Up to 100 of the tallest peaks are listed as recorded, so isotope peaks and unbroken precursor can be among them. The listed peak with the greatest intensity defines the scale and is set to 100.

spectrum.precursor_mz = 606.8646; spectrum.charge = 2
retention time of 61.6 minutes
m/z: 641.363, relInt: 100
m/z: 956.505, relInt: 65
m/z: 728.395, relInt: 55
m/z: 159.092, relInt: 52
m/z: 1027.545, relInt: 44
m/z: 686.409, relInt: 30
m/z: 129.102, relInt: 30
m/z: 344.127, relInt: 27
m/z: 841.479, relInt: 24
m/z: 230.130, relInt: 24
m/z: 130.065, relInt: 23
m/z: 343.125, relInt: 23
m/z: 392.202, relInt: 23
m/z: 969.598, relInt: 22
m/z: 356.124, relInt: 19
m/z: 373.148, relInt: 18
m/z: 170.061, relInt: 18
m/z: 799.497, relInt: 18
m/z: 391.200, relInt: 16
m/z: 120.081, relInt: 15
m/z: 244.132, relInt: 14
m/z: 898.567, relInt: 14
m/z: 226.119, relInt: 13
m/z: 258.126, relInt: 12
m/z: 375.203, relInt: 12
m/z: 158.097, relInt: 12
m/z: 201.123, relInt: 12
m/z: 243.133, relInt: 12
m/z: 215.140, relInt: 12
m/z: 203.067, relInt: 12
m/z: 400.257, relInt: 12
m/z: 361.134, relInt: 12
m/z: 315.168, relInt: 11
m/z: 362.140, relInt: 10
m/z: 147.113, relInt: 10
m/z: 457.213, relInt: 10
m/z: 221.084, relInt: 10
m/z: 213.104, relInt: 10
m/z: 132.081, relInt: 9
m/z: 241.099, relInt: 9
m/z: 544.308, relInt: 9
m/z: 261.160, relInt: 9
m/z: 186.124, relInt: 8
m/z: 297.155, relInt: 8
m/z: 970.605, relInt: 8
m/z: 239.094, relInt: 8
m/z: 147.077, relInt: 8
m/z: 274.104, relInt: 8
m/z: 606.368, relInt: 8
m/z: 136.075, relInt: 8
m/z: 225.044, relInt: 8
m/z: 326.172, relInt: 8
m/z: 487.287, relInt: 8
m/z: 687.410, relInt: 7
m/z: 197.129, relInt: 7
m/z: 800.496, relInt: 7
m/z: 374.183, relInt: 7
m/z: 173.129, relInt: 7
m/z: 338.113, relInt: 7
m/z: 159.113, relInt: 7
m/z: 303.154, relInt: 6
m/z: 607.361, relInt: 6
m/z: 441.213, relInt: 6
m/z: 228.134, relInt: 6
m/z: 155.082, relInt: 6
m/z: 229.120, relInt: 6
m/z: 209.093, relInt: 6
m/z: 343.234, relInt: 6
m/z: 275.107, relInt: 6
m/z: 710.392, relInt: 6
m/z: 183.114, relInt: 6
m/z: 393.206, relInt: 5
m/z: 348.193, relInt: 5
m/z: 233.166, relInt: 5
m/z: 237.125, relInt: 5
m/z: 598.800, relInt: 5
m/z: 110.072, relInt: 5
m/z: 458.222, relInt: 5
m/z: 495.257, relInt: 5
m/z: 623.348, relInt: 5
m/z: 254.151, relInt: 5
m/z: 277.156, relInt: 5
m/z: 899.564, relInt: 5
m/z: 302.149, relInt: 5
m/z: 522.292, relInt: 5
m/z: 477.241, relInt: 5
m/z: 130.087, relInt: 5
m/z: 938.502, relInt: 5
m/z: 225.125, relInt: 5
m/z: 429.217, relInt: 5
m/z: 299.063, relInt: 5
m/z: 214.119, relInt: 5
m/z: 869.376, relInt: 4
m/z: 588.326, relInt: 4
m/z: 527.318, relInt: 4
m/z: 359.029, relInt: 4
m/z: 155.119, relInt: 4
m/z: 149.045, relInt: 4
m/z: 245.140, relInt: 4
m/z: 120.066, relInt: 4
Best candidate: DKAVLPEVTIK
Probability correct: 0.90
Competing matches: nothing close
Modified residues: none | Chemical formula: C55H97N13O17 | Calculated mass: 1211.7125 Da | Explained intensity: 18% | From protein: MHC class II antigen (mhc2dab, Q8MGW8) | Position in protein: 109-119
Explained peaks:
129.10 y1-18
130.09 y1-17
147.11 y1
226.12 b2-18
244.13 b2
297.16 b3-18
315.17 b3
343.23 y3-18
400.26 y7^2
527.32 b5
686.41 y6
687.41 y6 isotope
799.50 y7
800.50 y7 isotope
898.57 y8
899.56 y8 isotope
969.60 y9
970.61 y9 isotope

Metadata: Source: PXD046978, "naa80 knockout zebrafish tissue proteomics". The sample was obtained from Danio rerio. Sample conditions: material: gut; genotype: wild type. Digestion: trypsin. MS2 spectra: HCD, acquired on Orbitrap Exploris 480.